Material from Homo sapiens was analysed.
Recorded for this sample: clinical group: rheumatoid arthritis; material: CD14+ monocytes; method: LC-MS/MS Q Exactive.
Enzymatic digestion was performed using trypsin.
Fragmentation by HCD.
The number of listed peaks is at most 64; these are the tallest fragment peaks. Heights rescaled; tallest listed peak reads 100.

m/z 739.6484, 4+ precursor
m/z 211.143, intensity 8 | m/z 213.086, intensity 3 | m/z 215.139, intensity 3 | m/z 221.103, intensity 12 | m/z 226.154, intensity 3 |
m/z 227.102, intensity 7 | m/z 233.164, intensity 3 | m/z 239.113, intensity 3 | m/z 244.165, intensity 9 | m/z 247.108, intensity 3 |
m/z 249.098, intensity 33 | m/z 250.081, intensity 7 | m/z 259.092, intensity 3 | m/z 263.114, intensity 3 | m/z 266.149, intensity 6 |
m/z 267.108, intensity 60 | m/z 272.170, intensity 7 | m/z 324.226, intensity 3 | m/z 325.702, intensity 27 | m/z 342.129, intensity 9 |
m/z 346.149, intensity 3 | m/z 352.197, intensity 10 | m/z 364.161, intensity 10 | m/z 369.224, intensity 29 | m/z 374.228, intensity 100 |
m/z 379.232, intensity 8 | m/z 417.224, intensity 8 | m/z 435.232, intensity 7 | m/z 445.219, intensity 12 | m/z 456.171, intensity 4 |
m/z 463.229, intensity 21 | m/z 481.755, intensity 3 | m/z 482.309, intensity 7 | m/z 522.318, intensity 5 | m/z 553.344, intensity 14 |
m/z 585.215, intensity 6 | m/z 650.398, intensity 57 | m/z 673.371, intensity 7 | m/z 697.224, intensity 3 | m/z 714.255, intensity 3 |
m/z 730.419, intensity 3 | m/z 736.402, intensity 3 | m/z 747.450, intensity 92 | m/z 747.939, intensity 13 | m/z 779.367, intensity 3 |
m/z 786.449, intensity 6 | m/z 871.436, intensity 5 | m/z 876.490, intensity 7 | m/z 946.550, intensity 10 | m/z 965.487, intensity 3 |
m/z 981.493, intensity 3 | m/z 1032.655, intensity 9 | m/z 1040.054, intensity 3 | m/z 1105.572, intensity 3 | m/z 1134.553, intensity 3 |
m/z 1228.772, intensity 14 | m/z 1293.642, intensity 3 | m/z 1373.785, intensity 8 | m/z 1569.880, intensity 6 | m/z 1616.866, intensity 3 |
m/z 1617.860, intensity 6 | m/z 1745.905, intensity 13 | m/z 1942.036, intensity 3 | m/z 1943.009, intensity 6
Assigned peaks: 272.170: y(2); 369.224: y(3); 482.309: y(4); 553.344: y(5); 650.398: y(6); 325.702: y(6) 2+; 747.450: y(7); 374.228: y(7) 2+; 876.490: y(8); 267.108: b(2); 364.161: b(3); 463.229: b(4); 673.371: b(6); 786.449: b(7); 747.939: b(13) 2+; 1040.054: b(18) 2+; 352.197: y(3)-NH3; 730.419: y(7)-NH3; 249.098: b(2)-H2O; 346.149: b(3)-H2O; 445.219: b(4)-H2O; 239.113: a(2); 435.232: a(4); 211.143: internal-PL; 215.139: internal-TL; 227.102: internal-PE; 259.092: internal-EE; 266.149: internal-PPA; 324.226: internal-PLL; 342.129: internal-PED; 379.232: internal-PPAL; 456.171: internal-PEDN; 585.215: internal-PEDNE; 714.255: internal-PEDNEE
Likeliest peptide: EHPVPLLPIRQTLPEDNEEPPALPPR picked at isotope +1, probable, 90%
Modified residues: none
Chemical formula: C133H212N36O40
Calculated monoisotopic mass: 2953.5662 Da
Backbone bonds with an ion: 13 of 25
Organism: Homo sapiens
Observed mass: 2954.564 Da (M+1 peak)
Order not fixed by the main ion series: E1-H2, P5-L6, P8-L13, P14-E18, P25-R26